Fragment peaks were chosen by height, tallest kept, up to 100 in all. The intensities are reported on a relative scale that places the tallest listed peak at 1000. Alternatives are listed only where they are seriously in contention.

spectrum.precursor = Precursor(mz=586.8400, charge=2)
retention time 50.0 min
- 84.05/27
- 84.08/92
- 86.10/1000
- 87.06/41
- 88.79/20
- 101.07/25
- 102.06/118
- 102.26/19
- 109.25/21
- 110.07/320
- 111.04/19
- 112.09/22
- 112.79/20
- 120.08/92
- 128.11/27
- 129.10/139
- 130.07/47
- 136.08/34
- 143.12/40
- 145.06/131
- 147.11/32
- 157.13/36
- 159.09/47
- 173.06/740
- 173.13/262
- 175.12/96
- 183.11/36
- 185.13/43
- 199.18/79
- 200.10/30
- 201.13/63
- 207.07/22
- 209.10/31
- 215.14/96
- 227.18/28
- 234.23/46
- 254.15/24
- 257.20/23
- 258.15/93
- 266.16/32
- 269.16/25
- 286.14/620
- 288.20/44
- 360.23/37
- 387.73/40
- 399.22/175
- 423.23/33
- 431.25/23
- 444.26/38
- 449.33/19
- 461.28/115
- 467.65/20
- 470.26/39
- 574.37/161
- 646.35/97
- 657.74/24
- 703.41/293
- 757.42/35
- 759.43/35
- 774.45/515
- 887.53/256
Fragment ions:
mz,ion
147.11,y1 +K
360.23,y3 +GR
461.28,y4 +T
574.37,y5 +L
703.41,y6 +E
774.45,y7 +A
387.73,y7(2+)
887.53,y8 +L
444.26,y8(2+)
173.06,b1 +[Carbamyl]-E
286.14,b2 +I
399.22,b3 +L
470.26,b4 +A
129.10,y1-H2O
757.42,y7-NH3
145.06,a1
258.15,a2
157.13,int LA-CO
185.13,int LA
199.18,int IL-CO
215.14,int LT
227.18,int IL
84.05,imm. E-H2O
84.08,imm. K-NH3
86.10,imm. L/I
102.06,imm. E
112.09,imm. R-NH3
What it could be: {"[Carbamyl]-EILAELTGRK": "90%"}
Modified residues: carbamylation on the N-terminus
Elemental formula: C50H89N15O17
Calculated mass: 1171.6561 Da
Backbone bonds with an ion: 8 of 9
Protein's organism: Homo sapiens
Order taken from the database: G8-R9

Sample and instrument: The sample was obtained from Homo sapiens. Conditions of this sample: material: lung tissue; clinical group: adjacent non-tumor lung; method: label-free LC-MS/MS, Q Exactive, basic reversed-phase fractionation; fraction: bRPLC fraction 11. Proteolysis was carried out with trypsin. Which fragmentation method? HCD.